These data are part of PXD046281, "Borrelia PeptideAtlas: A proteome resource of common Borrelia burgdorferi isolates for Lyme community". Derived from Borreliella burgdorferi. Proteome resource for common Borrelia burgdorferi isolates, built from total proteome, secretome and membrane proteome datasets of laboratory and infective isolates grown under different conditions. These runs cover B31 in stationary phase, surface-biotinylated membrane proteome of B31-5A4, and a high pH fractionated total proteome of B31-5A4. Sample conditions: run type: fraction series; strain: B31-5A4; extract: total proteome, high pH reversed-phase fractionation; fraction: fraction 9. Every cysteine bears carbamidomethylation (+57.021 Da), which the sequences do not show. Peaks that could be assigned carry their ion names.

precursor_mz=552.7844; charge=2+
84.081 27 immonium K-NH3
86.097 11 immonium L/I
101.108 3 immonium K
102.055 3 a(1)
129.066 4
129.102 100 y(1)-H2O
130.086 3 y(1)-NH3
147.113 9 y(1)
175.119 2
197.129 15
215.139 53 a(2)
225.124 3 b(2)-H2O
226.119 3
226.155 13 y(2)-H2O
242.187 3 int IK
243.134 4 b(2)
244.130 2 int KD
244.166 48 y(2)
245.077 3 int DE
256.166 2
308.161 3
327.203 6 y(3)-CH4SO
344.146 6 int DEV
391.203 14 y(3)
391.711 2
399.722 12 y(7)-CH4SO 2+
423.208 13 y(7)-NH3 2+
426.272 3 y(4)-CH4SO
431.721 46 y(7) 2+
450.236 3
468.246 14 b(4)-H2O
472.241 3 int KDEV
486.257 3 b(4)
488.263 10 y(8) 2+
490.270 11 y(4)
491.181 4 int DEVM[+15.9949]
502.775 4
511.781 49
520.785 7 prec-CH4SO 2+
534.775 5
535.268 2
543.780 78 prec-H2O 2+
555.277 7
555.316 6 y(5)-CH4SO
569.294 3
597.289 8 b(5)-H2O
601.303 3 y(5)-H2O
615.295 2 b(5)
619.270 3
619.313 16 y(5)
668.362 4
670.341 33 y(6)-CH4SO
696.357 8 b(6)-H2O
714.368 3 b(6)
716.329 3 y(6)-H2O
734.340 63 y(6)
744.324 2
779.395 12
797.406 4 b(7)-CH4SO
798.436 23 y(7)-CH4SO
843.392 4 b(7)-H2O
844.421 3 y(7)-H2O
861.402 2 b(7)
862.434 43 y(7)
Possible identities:
  EIKDEVM[+15.9949]PK (confidence 99%)
Explained intensity: 85%
Bond coverage: 8 of 8
Residues whose order the peaks leave open: none